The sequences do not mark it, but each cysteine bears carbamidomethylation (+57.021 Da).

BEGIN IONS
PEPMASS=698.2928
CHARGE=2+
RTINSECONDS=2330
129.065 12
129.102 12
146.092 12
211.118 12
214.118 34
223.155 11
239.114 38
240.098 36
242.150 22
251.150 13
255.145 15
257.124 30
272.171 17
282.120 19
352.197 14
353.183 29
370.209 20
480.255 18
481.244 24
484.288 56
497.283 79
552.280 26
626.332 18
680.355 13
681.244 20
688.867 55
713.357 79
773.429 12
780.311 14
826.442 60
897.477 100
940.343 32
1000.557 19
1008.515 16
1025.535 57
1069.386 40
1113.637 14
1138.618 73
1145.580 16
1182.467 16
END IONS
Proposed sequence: VNIECVECCGR
Confidence in the match: good
Runners-up: none found
PTMs: only the fixed ones; Elemental formula: C53H90N18O20S3; Monoisotopic mass: 1394.5741 Da; Organism: Homo sapiens; Neutral mass: 1394.571 Da; Order taken from the database: V1-N2, E7-R11
Annotation: y(8) = 1069.386, b(2) = 214.118, y(7) = 940.343, y(5) = 681.244, y(9) = 1182.467, y(6) = 780.311

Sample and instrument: Sample source (organism): Homo sapiens. The sample: material: retinal pigment epithelium, organelle-enriched fraction; clinical group: early AMD (Minnesota Grading System stage 2). The digest was prepared with trypsin. Data acquired on Orbitrap Fusion Lumos.